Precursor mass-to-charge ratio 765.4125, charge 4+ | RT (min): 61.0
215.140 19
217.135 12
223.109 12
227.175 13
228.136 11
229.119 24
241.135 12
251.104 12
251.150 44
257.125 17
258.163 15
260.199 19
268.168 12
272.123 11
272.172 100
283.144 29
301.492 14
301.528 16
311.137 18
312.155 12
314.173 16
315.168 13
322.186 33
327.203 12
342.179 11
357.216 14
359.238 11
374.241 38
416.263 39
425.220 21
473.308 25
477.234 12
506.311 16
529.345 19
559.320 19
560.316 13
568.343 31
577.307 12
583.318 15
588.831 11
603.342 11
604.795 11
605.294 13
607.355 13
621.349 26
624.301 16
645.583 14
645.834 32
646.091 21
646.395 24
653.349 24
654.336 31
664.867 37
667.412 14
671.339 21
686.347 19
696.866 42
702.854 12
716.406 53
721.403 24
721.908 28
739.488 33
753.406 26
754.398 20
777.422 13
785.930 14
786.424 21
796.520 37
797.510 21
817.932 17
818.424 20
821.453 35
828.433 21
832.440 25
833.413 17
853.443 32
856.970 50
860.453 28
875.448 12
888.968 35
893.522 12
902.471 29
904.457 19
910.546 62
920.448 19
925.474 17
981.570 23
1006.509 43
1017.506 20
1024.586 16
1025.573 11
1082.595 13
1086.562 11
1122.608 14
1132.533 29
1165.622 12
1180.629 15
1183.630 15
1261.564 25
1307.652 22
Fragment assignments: 910.546 = b8 | 856.970 = y17-CH4SO^2 | 696.866 = y13^2 | 664.867 = y13-CH4SO^2 | 888.968 = y17^2 | 821.453 = y16-CH4SO^2 | 853.443 = y16^2 | 568.343 = b5 | 621.349 = y12-CH4SO^2 | 753.406 = y14^2 | 653.349 = y12^2 | 646.395 = y5 | 817.932 = y15^2 | 1183.630 = b11 | 583.318 = b11-H2O^2 | 785.930 = y15-CH4SO^2 | 667.412 = b6 | 1082.595 = b10 | 777.422 = b15^2 | 327.203 = b3 | 1165.622 = b11-H2O | 893.522 = b8-NH3 | 1025.573 = b9
First choice: VVQQIVKDDGTVAAEISGVAGM[Oxidation]LDLTTRR, probability 99%
Mods: oxidation on M22 | Theoretical neutral mass: 3057.6128 Da | Precursor error: +2.6 ppm | Explained intensity: 26% | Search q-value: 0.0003 | Neutral mass: 3057.621 Da | Residues the ladder does not order: V1-Q3, Q4-I5, K7-D8, G18-D24, L25-R29

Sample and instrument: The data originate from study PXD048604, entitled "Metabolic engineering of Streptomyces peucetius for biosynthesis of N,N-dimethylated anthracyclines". Source organism: Streptomyces peucetius subsp. caesius. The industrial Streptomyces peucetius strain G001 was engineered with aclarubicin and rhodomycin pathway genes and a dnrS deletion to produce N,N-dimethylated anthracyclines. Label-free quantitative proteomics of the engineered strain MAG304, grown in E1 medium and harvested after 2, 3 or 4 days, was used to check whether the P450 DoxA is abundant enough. Proteins were digested with trypsin. MS instrument: Q Exactive HF | fragmentation: HCD.